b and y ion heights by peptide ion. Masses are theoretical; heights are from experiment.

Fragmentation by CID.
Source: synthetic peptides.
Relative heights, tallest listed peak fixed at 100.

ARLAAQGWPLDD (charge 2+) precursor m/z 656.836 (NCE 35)
249.072|2(y2) 412.267|3(b4) 427.735|1(b8(2+)) 459.209|68(y4) 476.262|4(b9(2+))
483.304|5(b5) 532.804|3(b10(2+)) 590.317|10(b11(2+)) 611.362|9(b6) 645.288|2(y5)
668.384|3(b7) 702.309|4(y6) 830.368|3(y7) 854.463|100(b8) 901.405|3(y8)
1064.600|6(b10) 1085.526|1(y10)

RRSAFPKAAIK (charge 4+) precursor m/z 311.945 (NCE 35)
130.602|9(y2(2+)) 147.113|9(y1) 157.108|3(b2(2+)) 201.639|13(y4(2+)) 236.143|7(b4(2+))
260.197|10(y2) 281.836|15(b7(3+)) 305.515|16(b8(3+)) 329.195|6(b9(3+)) 331.234|14(y3)
358.204|100(b6(2+)) 366.889|37(b10(3+)) 402.271|27(y4) 422.251|40(b7(2+)) 423.266|19(y8(2+))
457.770|7(b8(2+)) 471.279|1(b4) 493.288|7(b9(2+))

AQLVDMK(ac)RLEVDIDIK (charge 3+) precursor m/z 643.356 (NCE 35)
200.103|5(b2) 260.197|4(y2) 313.187|7(b3) 412.255|3(b4) 488.308|2(y4)
492.768|3(b8(2+)) 527.282|1(b5) 549.310|3(b9(2+)) 550.819|3(y9(2+)) 603.335|3(y5)
613.832|8(b10(2+)) 635.872|2(y10(2+)) 663.366|3(b11(2+)) 701.392|4(y11(2+)) 702.403|7(y6)
720.879|3(b12(2+)) 758.906|20(y12(2+)) 777.421|2(b13(2+)) 808.440|34(y13(2+)) 828.428|2(b7)
831.446|3(y7) 834.935|6(b14(2+)) 864.982|100(y14(2+)) 944.530|1(y8)

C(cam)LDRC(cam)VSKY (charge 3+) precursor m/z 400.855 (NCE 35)
182.081|7(y1) 273.129|2(b4(2+)) 274.122|6(b2) 310.176|2(y2) 328.657|1(y5(2+))
353.144|3(b5(2+)) 389.149|19(b3) 406.708|3(y6(2+)) 446.194|2(b7(2+)) 464.221|100(y7(2+))
496.277|4(y4) 510.242|5(b8(2+)) 520.763|18(y8(2+)) 545.250|2(b4) 656.307|2(y5)
804.349|2(b6) 891.381|2(b7)

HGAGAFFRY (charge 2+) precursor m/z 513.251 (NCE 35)
182.081|5(y1) 195.088|47(b2) 266.125|14(b3) 323.146|5(b4) 338.182|3(y2)
394.183|11(b5) 422.714|36(b8(2+)) 485.251|13(y3) 541.252|9(b6) 632.319|19(y4)
688.320|6(b7) 703.356|9(y5) 760.378|59(y6) 831.415|70(y7) 844.421|4(b8)
888.436|100(y8)

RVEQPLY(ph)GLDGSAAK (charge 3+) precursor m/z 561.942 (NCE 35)
217.124|1(y5(2+)) 218.150|1(y2) 289.187|1(y3) 305.669|16(b5(2+)) 331.179|2(y7(2+))
359.690|3(y8(2+)) 362.211|14(b6(2+)) 376.219|2(y4) 385.219|5(b3) 433.241|17(y5)
481.205|9(y9(2+)) 483.726|100(b7(2+)) 512.237|26(b8(2+)) 513.278|51(b4) 537.747|4(y10(2+))
548.267|34(y6) 568.779|11(b9(2+)) 586.273|40(y11(2+)) 626.292|19(b10(2+)) 650.303|3(y12(2+))
654.803|4(b11(2+)) 661.352|10(y7) 698.319|4(b12(2+)) 718.373|72(y8) 723.415|21(b6)
733.837|4(b13(2+)) 764.358|1(y14(2+)) 769.356|13(b14(2+)) 961.403|29(y9) 966.444|4(b7)
1023.466|8(b8)

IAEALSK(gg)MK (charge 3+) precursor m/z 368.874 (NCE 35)
147.113|8(y1) 185.128|17(b2) 260.649|11(y3(2+)) 278.153|14(y2) 304.165|15(y4(2+))
314.171|4(b3) 360.707|31(y5(2+)) 385.208|18(b4) 396.226|5(y6(2+)) 414.235|11(b7(2+))
460.747|24(y7(2+)) 479.755|3(b8(2+)) 496.266|100(y8(2+)) 498.292|8(b5) 520.291|11(y3)
585.324|1(b6) 607.323|17(y4) 720.407|3(y5) 791.444|3(y6)

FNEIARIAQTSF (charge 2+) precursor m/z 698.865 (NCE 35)
253.118|8(y2) 262.119|5(b2) 354.166|12(y3) 366.195|1(b6(2+)) 391.161|5(b3)
411.727|3(y7(2+)) 422.737|2(b7(2+)) 447.246|2(y8(2+)) 482.225|17(y4) 504.245|10(b4)
522.285|11(b9(2+)) 553.262|11(y5) 568.309|7(y10(2+)) 572.809|25(b10(2+)) 575.282|6(b5)
616.325|71(b11(2+)) 625.330|10(y11(2+)) 666.346|32(y6) 731.383|13(b6) 822.447|17(y7)
844.468|30(b7) 893.484|15(y8) 915.505|100(b8) 1006.568|7(y9) 1043.563|48(b9)
1135.611|5(y10) 1144.611|15(b10) 1231.643|7(b11)